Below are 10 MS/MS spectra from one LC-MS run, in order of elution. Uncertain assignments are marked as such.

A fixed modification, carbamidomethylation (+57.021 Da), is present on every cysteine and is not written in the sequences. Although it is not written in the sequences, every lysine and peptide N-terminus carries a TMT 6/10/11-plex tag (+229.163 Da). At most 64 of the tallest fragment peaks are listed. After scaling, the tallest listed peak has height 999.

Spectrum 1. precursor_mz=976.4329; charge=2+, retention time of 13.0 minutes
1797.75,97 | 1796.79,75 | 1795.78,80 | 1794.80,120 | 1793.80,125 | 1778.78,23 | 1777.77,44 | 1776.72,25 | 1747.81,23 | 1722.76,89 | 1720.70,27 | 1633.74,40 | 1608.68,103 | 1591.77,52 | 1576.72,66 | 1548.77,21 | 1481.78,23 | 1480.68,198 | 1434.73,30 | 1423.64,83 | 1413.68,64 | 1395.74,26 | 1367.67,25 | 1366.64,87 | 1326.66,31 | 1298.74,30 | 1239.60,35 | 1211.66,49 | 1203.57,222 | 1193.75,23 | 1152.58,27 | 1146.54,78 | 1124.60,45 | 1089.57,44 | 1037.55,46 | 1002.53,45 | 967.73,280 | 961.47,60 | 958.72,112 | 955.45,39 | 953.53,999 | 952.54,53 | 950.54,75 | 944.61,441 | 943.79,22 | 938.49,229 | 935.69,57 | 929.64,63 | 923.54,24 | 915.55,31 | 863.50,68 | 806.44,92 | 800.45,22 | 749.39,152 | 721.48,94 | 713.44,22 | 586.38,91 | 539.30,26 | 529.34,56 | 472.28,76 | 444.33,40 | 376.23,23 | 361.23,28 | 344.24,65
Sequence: unidentified

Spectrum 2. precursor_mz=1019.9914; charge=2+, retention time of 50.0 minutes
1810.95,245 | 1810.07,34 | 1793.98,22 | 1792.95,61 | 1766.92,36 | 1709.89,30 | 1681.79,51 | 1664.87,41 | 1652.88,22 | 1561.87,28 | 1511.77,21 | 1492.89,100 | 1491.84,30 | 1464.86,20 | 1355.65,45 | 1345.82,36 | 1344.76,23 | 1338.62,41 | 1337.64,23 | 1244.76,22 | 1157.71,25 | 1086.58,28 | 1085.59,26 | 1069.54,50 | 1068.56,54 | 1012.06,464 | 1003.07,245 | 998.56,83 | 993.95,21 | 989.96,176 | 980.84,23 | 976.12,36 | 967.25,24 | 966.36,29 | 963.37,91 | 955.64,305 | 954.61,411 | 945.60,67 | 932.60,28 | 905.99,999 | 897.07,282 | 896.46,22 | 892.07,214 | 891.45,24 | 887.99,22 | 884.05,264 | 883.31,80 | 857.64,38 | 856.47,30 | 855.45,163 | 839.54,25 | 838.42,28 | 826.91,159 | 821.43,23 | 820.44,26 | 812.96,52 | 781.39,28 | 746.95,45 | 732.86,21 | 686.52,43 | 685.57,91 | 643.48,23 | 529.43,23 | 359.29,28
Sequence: EGLRPGDTTSTFCGTPN
Estimated confidence: 0.99
Cleavages seen: 8 of 16
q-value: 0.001
From protein: Protein kinase C iota type (PRKCI, P41743)
Residues: 402-418
Taxon: Homo sapiens
Peptide ends: one end was not made by the enzyme
Peak labels: {"883.31": "y8", "1085.59": "y10", "359.29": "b1", "529.43": "b3", "685.57": "b4", "954.61": "b7", "1344.76": "b11", "1491.84": "b12", "1810.07": "b15", "966.36": "y9-H2O", "1068.56": "y10-NH3", "1337.64": "y13-NH3", "1492.89": "y14-H2O", "1792.95": "b15-NH3", "686.52": "b4 iso1", "955.64": "b7 iso1", "1793.98": "b15-NH3 iso1"}

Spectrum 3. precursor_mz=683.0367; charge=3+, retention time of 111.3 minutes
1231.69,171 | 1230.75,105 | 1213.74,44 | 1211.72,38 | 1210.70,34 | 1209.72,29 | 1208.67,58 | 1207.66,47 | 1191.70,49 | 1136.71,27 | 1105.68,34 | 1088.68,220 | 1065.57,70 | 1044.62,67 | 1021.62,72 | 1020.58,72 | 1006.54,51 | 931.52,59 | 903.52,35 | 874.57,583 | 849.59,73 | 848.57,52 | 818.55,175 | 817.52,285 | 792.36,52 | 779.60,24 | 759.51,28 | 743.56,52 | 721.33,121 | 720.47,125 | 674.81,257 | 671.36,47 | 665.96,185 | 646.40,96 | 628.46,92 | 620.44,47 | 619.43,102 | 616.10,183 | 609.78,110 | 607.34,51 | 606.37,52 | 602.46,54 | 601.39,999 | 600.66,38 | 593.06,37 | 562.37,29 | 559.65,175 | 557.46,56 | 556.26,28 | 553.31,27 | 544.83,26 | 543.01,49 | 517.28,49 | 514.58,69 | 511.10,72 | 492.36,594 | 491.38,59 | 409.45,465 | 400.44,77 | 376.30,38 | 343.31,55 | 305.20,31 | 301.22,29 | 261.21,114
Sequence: M[Oxidation]VMIQDGPLPTGADK
Estimated confidence: 0.70
Other candidates: MVM[Oxidation]IQDGPLPTGADK 0.30
From protein: Far upstream element-binding protein 3 (FUBP3, Q96I24)
Residues: 196-210
Taxon: Homo sapiens
Peak labels, assuming the first: {"376.30": "y1", "491.38": "y2", "562.37": "y3", "619.43": "y4", "817.52": "y6", "409.45": "y6^2+", "514.58": "y8^2+", "543.01": "y9^2+", "848.57": "b5", "1020.58": "b7", "559.65": "b8^2+", "1230.75": "b9", "616.10": "b9^2+", "743.56": "b12^2+", "601.39": "y4-H2O", "720.47": "y5 or b4", "620.44": "y4 iso1", "818.55": "y6 iso1"}

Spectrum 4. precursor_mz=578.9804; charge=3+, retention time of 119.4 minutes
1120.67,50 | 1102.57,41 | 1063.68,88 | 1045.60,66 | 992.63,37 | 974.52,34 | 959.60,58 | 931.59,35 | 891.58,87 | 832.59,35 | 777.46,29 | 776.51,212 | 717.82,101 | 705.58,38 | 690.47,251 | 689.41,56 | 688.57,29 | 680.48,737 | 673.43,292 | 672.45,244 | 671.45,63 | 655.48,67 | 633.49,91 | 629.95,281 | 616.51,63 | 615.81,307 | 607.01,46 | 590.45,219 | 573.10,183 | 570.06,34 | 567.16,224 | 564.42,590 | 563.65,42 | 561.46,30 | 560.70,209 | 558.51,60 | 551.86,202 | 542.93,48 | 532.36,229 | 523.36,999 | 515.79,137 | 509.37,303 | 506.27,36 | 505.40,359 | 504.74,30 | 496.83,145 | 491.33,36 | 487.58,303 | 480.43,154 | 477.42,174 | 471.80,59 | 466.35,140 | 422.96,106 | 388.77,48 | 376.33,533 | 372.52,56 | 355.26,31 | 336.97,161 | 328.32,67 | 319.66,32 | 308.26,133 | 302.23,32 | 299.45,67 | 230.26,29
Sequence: FNVWDT[Dehydrated]AGQEK
Estimated confidence: 0.35
Peak labels: {"376.33": "y1", "505.40": "y2", "633.49": "y3", "690.47": "y4", "422.96": "y6^2+", "959.60": "y7", "480.43": "y7^2+", "491.33": "b2", "590.45": "b3", "776.51": "b4", "891.58": "b5", "974.52": "b6", "487.58": "b6^2+", "1045.60": "b7", "523.36": "b7^2+", "1102.57": "b8", "551.86": "b8^2+", "615.81": "b9^2+", "672.45": "y4-H2O", "673.43": "y4-NH3", "564.42": "y8-H2O^2+", "542.93": "b8-H2O^2+", "607.01": "b9-H2O^2+", "506.27": "y2 iso1", "777.46": "b4 iso1"}

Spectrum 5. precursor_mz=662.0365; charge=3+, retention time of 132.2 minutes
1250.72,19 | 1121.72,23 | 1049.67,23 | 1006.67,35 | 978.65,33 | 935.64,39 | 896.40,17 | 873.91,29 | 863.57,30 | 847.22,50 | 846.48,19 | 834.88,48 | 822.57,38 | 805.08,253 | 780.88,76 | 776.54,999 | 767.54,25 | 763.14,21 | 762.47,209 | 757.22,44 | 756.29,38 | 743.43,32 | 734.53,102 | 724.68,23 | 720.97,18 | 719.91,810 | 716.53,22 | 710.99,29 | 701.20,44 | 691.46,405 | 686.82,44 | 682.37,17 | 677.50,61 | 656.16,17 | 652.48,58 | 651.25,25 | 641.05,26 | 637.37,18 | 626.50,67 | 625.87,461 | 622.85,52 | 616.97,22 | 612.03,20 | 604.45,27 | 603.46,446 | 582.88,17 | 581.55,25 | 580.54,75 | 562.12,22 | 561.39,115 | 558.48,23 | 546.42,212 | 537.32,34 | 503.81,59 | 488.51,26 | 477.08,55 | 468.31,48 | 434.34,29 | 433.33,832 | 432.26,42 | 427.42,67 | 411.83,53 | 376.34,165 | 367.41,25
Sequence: HGLN[Deamidated]GILADEMGLGK
Estimated confidence: 0.95
Cleavages seen: 12 of 14
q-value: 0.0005
From protein: SWI/SNF-related matrix-associated actin-dependent regulator of chromatin subfamily A containing DEAD/H box 1 (SMARCAD1, Q9H4L7)
Residues: 514-528
Taxon: Homo sapiens
Peak labels: {"376.34": "y1", "433.33": "y2", "546.42": "y3", "603.46": "y4", "734.53": "y5", "863.57": "y6", "432.26": "y6^2+", "978.65": "y7", "1049.67": "y8", "724.68": "y12^2+", "367.41": "b1", "537.32": "b3", "652.48": "b4", "822.57": "b6", "411.83": "b6^2+", "935.64": "b7", "468.31": "b7^2+", "1006.67": "b8", "503.81": "b8^2+", "1121.72": "b9", "561.39": "b9^2+", "1250.72": "b10", "625.87": "b10^2+", "719.91": "b12^2+", "776.54": "b13^2+", "805.08": "b14^2+", "716.53": "y5-H2O", "691.46": "b11^2+ or b5-H2O", "434.34": "y2 iso1", "604.45": "y4 iso1"}

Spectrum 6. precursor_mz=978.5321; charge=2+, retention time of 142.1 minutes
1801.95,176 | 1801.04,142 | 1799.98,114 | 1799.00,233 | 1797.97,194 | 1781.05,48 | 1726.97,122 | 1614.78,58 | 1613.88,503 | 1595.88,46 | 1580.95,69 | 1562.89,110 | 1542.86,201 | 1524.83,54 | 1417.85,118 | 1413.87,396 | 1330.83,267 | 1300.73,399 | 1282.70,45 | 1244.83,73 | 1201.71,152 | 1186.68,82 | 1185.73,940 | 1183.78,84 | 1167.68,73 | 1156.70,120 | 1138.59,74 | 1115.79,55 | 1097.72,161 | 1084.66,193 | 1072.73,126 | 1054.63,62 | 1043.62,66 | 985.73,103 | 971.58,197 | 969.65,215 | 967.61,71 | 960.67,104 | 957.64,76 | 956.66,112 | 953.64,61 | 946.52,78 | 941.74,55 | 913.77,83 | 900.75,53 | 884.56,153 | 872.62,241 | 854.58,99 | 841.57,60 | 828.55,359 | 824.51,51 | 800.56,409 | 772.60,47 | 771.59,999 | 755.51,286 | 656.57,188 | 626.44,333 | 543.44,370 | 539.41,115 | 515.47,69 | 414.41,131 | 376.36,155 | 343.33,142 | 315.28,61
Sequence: IAELDTLSEESYK
Estimated confidence: 0.99
Cleavages seen: 12 of 12
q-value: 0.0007
Peptide ends: one end was not made by the enzyme
Peak labels: {"376.36": "y1", "539.41": "y2", "626.44": "y3", "755.51": "y4", "884.56": "y5", "971.58": "y6", "1084.66": "y7", "1185.73": "y8", "1300.73": "y9", "1413.87": "y10", "1542.86": "y11", "1613.88": "y12", "343.33": "b1", "414.41": "b2", "543.44": "b3", "656.57": "b4", "771.59": "b5", "872.62": "b6", "985.73": "b7", "1072.73": "b8", "1201.71": "b9", "1330.83": "b10", "1417.85": "b11", "1580.95": "b12", "953.64": "y6-H2O", "1167.68": "y8-H2O", "1282.70": "y9-H2O", "1524.83": "y11-H2O", "1595.88": "y12-H2O", "854.58": "b6-H2O", "967.61": "b7-H2O", "1054.63": "b8-H2O", "1183.78": "b9-H2O", "1562.89": "b12-H2O", "315.28": "a1", "515.47": "a3", "969.65": "precursor-H2O^2+", "772.60": "b5 iso1", "1186.68": "y8 iso1", "1614.78": "y12 iso1"}

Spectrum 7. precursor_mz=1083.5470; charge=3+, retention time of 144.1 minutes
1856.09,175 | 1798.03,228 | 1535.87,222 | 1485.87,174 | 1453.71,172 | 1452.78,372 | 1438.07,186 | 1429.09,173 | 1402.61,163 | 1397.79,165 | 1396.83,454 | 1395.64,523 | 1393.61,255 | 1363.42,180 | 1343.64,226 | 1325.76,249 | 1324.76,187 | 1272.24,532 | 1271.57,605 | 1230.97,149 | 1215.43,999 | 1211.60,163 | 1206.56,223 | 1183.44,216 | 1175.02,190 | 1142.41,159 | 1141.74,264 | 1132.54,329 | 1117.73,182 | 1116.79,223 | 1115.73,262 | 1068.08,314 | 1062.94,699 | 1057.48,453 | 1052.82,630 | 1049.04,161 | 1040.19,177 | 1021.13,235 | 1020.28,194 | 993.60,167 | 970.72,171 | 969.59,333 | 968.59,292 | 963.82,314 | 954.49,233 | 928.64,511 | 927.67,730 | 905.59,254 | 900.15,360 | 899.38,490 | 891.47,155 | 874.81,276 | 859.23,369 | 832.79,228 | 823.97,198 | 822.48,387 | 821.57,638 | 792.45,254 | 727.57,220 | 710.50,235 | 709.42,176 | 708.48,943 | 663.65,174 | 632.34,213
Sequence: HTGPGILSM[Oxidation]ANAGPN[Ammonia-loss]TNGSQFFICTAK
Estimated confidence: 0.30
Peak labels: {"708.48": "y4", "821.57": "y5", "968.59": "y6", "1115.73": "y7", "899.38": "y14^2+", "927.67": "y15^2+", "1020.28": "y17^2+", "792.45": "b6", "905.59": "b7", "1324.76": "b11", "1395.64": "b12", "1452.78": "b13", "823.97": "b15^2+", "874.81": "b16^2+", "1271.57": "b23^2+", "709.42": "y4 iso1", "822.48": "y5 iso1", "1116.79": "y7 iso1", "1396.83": "b12 iso1", "1453.71": "b13 iso1"}

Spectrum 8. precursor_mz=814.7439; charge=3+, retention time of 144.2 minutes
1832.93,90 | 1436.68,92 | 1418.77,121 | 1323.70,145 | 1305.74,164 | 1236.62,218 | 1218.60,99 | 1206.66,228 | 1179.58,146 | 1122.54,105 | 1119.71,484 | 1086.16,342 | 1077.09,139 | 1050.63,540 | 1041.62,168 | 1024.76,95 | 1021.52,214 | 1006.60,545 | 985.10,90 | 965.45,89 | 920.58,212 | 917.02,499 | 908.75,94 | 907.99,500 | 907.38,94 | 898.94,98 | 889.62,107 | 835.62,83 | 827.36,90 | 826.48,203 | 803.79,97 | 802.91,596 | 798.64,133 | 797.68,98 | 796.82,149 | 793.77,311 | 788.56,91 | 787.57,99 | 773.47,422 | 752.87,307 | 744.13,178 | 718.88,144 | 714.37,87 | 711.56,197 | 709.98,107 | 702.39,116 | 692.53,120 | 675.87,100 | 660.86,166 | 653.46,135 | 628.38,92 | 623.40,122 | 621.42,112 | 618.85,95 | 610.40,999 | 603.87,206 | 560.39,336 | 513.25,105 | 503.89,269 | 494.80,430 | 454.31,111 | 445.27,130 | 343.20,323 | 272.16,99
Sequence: DLYANTVLSGGTTM[Oxidation]YPGIAD[Dehydrated]R
Estimated confidence: 0.85
Cleavages seen: 15 of 20
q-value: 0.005
Peak labels: {"272.16": "y2", "343.20": "y3", "513.25": "y5", "610.40": "y6", "773.47": "y7", "920.58": "y8", "1021.52": "y9", "1122.54": "y10", "1179.58": "y11", "1236.62": "y12", "618.85": "y12^2+", "1323.70": "y13", "1436.68": "y14", "718.88": "y14^2+", "621.42": "b3", "692.53": "b4", "907.38": "b6", "454.31": "b6^2+", "1006.60": "b7", "503.89": "b7^2+", "1119.71": "b8", "560.39": "b8^2+", "1206.66": "b9", "603.87": "b9^2+", "660.86": "b11^2+", "711.56": "b12^2+", "835.62": "b14^2+", "1832.93": "b15", "917.02": "b15^2+", "965.45": "b16^2+", "1050.63": "b18^2+", "1086.16": "b19^2+", "1218.60": "y12-H2O", "653.46": "y13-H2O^2+", "1418.77": "y14-H2O", "709.98": "y14-H2O^2+", "623.40": "b10-H2O^2+", "702.39": "b12-H2O^2+", "752.87": "b13-H2O^2+", "826.48": "b14-H2O^2+", "907.99": "b15-H2O^2+", "985.10": "b17-H2O^2+", "1041.62": "b18-H2O^2+", "1077.09": "b19-H2O^2+"}

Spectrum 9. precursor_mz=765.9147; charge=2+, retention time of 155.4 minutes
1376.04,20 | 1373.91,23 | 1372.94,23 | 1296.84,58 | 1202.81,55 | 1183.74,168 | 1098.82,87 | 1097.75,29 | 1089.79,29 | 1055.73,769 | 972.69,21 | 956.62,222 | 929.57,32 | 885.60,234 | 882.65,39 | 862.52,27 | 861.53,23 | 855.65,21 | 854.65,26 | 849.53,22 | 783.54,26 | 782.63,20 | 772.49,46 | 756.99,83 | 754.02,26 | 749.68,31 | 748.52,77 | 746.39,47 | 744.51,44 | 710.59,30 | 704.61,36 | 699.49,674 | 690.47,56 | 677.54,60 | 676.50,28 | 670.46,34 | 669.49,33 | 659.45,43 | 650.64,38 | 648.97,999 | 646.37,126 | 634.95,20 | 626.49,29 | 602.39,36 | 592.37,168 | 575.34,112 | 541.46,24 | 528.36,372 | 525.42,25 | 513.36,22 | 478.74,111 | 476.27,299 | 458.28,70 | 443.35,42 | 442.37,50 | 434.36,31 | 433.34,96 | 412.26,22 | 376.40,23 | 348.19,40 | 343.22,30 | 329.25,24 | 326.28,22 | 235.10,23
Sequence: DAGEGLLAVQITD
Estimated confidence: 0.99
Cleavages seen: 8 of 12
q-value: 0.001
Peptide ends: one end was not made by the enzyme
Peak labels: {"235.10": "y2", "348.19": "y3", "476.27": "y4", "575.34": "y5", "646.37": "y6", "929.57": "y9", "602.39": "b4", "659.45": "b5", "772.49": "b6", "885.60": "b7", "956.62": "b8", "1055.73": "b9", "1183.74": "b10", "1296.84": "b11", "458.28": "y4-H2O", "854.65": "y8-H2O", "1097.75": "y11-H2O", "744.51": "a6", "756.99": "precursor-H2O^2+"}

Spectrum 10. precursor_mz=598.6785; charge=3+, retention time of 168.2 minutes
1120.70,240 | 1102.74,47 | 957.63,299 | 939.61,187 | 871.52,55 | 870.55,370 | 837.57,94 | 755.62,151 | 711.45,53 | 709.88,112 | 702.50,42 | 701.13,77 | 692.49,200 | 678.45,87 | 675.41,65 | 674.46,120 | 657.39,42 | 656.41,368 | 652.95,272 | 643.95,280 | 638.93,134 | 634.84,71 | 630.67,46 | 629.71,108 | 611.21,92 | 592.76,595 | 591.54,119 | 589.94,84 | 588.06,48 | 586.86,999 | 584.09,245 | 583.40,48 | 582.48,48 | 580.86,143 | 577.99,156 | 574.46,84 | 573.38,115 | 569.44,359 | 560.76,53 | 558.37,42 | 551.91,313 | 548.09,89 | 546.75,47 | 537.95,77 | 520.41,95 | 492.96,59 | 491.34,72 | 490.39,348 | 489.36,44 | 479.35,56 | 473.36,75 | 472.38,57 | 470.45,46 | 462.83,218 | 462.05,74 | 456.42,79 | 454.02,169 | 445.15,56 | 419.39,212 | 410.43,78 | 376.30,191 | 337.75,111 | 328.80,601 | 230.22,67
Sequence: LIIWDSYT[Dehydrated]TNK
Estimated confidence: 0.60
Other candidates: LIIWDSYTT[Dehydrated]NK 0.25
Peak labels, assuming the first: {"376.30": "y1", "490.39": "y2", "591.54": "y3", "674.46": "y4", "337.75": "y4^2+", "837.57": "y5", "419.39": "y5^2+", "462.83": "y6^2+", "520.41": "y7^2+", "456.42": "b2", "569.44": "b3", "755.62": "b4", "870.55": "b5", "957.63": "b6", "479.35": "b6^2+", "1120.70": "b7", "652.95": "b9^2+", "709.88": "b10^2+", "472.38": "y2-H2O", "473.36": "y2-NH3", "573.38": "y3-H2O", "656.41": "y4-H2O", "410.43": "y5-H2O^2+", "454.02": "y6-H2O^2+", "939.61": "b6-H2O", "470.45": "b6-H2O^2+", "1102.74": "b7-H2O", "551.91": "b7-H2O^2+", "643.95": "b9-H2O^2+", "701.13": "b10-H2O^2+", "592.76": "precursor-H2O^3+", "491.34": "y2 iso1", "675.41": "y4 iso1", "871.52": "b5 iso1"}

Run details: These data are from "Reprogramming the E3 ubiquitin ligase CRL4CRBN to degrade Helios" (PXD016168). The sample was prepared from Homo sapiens. The sample: run type: fraction series; strain: Jurkat; material: cells; health: T-cell acute lymphoblastic leukemia cell line; time: 4 hours; tmt channels: vehicle (DMSO) x3, ALV1 1 µM, ALV2 1 µM; fraction: 17. Proteins were subjected to digestion with trypsin. The instrument in this experiment was Orbitrap Fusion Lumos; ions were fragmented by CID. Low-resolution MS/MS; allow 0.5 m/z on fragment masses.